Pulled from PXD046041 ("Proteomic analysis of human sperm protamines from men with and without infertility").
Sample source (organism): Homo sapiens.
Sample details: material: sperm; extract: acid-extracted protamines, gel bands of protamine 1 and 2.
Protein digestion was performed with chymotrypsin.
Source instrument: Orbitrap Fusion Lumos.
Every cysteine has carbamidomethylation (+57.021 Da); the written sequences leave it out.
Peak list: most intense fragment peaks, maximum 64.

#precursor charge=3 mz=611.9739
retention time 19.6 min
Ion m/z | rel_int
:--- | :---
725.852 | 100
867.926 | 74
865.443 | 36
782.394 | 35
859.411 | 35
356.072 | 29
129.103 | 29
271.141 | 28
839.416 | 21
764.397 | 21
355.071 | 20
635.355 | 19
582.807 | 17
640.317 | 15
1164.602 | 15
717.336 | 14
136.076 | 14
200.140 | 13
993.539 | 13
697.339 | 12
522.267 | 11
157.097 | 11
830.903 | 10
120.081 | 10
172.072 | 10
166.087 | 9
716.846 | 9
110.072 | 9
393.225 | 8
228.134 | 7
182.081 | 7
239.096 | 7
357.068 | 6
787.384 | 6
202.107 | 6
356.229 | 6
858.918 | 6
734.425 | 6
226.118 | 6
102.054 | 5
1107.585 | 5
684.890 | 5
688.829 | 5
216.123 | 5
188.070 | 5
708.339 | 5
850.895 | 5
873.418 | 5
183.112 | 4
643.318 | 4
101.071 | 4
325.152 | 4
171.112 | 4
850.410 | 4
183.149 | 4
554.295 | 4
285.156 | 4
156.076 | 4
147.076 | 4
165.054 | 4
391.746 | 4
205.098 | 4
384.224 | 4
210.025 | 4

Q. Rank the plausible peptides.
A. VGNLGNN[Deamidated]GNKTELERAF - 98%

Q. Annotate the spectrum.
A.
* 102.054 = imm. E
* 120.081 = imm. F
* 129.103 = a2
* 157.097 = b2
* 166.087 = y1
* 171.112 = internal LG
* 172.072 = internal GN
* 200.140 = internal NL-CO
* 228.134 = internal NL
* 271.141 = b3
* 285.156 = internal GNL
* 356.229 = a4
* 384.224 = b4
* 393.225 = y3
* 522.267 = y4
* 554.295 = y9^2
* 582.807 = y10^2
* 635.355 = y5
* 640.317 = y11^2
* 688.829 = y12-NH3^2
* 697.339 = y12^2
* 716.846 = y13-H2O^2
* 717.336 = y13-NH3^2
* 725.852 = y13^2
* 764.397 = y6
* 782.394 = y14^2
* 830.903 = y15-NH3^2
* 839.416 = y15^2
* 858.918 = y16-H2O^2
* 859.411 = y16-NH3^2
* 865.443 = y7
* 867.926 = y16^2
* 993.539 = y8
* 1107.585 = y9
* 1164.602 = y10

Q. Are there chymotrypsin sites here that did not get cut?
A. The enzyme failed to cut after L4 and L13, giving a count of 2.

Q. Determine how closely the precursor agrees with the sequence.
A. Theory gives m/z 611.9745; the error is then -1.0 ppm.

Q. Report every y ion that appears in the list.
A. y1, y3, y4, y5, y6, y7, y8, y9, y10, y11, y12, y13, y14, y15 and y16.